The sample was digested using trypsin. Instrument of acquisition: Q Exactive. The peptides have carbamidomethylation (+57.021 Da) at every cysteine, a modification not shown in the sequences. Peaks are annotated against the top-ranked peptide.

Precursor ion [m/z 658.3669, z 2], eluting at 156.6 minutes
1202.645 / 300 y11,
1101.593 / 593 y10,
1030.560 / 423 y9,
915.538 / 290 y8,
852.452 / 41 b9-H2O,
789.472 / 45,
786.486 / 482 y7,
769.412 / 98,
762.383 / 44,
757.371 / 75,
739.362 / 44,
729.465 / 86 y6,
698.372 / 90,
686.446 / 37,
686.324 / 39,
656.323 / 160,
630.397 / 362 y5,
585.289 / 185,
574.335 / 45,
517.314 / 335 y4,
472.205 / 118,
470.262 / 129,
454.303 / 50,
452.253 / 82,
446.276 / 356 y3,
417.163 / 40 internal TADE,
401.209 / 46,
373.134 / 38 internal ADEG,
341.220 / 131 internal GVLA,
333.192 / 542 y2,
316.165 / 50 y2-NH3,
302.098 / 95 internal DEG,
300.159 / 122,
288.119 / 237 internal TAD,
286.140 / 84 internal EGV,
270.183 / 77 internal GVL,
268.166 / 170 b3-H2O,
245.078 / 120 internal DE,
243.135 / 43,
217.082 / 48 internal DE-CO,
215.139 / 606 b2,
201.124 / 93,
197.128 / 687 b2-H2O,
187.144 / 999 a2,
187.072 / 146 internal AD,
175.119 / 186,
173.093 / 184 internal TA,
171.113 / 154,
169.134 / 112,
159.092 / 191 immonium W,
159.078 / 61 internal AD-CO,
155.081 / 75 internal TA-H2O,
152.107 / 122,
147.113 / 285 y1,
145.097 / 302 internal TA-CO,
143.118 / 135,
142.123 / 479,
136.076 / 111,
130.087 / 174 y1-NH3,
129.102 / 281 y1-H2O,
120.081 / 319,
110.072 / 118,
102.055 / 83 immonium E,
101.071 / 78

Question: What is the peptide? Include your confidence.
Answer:
1) ITADEGVLALWK [99%]

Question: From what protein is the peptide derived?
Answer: Mitochondrial 2-oxoglutarate/malate translocator (SHCRBa_201_O14_F_240, A0A059Q1Q4, Saccharum hybrid), residues 166 to 177.

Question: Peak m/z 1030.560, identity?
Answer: At m/z 1030.560: y9, corresponding to the last 9 residues (DEGVLALWK), charge 1+.